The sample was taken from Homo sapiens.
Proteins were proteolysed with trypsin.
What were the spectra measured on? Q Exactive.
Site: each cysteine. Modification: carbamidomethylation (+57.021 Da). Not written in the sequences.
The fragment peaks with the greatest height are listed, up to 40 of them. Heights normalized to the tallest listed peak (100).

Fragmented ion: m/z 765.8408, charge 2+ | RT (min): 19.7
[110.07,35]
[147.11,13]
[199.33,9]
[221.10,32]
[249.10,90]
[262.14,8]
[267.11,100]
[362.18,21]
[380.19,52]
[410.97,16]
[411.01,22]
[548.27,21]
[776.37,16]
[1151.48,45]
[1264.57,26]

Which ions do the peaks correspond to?
147.11 is y1; 262.14 is y2; 548.27 is y5; 776.37 is y7; 1151.48 is y10; 1264.57 is y11; 267.11 is b2; 380.19 is b3; 249.10 is b2-H2O; 362.18 is b3-H2O; 110.07 is H immonium

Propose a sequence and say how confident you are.
EHIMEDLDTNADK [secure]

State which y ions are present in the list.
y1, y2, y5, y7, y10 and y11.